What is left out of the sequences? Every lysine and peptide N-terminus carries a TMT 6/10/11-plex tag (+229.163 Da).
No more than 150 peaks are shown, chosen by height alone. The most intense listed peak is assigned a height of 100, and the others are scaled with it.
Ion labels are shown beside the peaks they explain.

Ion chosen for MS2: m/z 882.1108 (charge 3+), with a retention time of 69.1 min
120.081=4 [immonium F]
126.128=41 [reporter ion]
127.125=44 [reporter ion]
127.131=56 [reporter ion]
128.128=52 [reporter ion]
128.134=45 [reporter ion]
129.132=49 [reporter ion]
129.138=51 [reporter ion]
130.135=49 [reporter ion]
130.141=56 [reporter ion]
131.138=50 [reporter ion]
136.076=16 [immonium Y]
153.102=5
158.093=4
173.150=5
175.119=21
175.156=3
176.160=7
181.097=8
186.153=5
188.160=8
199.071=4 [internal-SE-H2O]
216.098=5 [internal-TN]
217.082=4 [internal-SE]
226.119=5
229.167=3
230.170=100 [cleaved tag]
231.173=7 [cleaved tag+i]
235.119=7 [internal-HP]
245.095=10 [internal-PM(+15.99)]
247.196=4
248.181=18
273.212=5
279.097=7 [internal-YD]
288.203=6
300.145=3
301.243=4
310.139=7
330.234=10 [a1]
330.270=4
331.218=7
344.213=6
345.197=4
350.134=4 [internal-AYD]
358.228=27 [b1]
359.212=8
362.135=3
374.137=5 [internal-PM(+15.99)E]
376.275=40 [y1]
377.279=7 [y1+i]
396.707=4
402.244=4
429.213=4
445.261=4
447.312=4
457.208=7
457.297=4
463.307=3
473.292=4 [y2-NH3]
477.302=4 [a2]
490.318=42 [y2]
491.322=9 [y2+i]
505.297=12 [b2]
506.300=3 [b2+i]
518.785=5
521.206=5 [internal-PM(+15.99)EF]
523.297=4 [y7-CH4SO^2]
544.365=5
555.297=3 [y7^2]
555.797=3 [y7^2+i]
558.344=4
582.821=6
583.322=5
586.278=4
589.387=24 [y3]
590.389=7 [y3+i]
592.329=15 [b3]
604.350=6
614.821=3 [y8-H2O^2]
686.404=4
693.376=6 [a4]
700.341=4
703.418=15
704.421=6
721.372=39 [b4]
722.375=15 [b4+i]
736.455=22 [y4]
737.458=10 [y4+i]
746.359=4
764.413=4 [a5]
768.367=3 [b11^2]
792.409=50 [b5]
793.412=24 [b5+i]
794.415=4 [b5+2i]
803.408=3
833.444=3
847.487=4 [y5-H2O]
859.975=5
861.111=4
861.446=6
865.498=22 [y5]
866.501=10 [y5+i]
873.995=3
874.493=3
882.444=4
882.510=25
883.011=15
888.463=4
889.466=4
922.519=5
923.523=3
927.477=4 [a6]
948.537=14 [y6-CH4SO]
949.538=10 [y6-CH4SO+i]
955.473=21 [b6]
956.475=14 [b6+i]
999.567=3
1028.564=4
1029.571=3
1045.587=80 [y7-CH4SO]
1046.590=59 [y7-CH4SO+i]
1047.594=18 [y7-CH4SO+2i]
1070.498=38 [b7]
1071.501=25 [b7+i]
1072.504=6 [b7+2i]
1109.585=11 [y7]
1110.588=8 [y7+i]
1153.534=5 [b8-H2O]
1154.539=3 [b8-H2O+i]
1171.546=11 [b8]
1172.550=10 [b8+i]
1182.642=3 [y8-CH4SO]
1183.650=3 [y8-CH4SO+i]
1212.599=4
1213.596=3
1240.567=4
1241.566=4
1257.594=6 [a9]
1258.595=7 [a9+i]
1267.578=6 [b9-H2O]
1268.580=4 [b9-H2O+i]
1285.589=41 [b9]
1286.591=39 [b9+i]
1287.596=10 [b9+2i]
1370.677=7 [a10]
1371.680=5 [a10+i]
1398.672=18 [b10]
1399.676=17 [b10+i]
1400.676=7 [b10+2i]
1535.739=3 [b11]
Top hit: QFSEAYDTNLHPM(+15.99)EFVNK
Assignment confidence: 99%
Mods: oxidation on M13 | Chemical formula: C113[13C]8H180N26[15N]2O36S | Calculated mass: 2643.3045 Da | Precursor error: +2.3 ppm | Share of listed intensity explained: 81% | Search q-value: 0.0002 | Observed mass: 2643.311 Da

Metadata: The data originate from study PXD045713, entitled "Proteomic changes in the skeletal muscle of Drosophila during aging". The biological source of the sample is Drosophila melanogaster. The sample: run type: fraction series; strain: w1118; material: thorax (skeletal muscle), male; mixed conditions: age 1 week and 8 weeks; fraction: 14. enzyme=trypsin. Fragmentation: HCD; instrument: Orbitrap Fusion.